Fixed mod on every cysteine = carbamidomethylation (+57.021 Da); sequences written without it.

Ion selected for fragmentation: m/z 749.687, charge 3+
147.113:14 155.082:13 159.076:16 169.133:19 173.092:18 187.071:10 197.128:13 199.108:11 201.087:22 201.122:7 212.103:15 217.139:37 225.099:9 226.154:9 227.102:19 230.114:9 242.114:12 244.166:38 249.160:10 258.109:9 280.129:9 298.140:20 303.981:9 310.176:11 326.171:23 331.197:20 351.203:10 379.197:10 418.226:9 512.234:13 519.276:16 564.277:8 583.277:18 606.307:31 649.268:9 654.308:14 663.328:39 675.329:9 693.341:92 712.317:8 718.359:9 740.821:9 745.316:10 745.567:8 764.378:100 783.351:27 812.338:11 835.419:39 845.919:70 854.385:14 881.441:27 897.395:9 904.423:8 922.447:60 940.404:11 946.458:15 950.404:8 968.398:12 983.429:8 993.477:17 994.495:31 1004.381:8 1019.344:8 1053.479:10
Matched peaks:
147.113	y1 +K
310.176	y2 +Y
718.359	y12++
845.919	y15++ +PAS
881.441	y16++ +A
994.495	y18++ +PE
663.328	y18+++
812.338	b9
Putative peptide: DGSPEAPASPEREEVGLSEYK (confidence 90%)
Calculated monoisotopic mass: 2246.0339 Da; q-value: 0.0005; Measured neutral mass: 2246.039 Da; Order not fixed by the main ion series: D1-S3, P4-E5, P7-S9, P10-E19

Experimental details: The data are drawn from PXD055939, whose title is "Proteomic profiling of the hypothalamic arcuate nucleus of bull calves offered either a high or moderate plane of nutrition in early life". The biological material was derived from Bos taurus. Sample conditions: material: hypothalamic arcuate nucleus. Digestion of the proteins employed trypsin. Fragmentation by HCD; spectra measured on Q Exactive HF.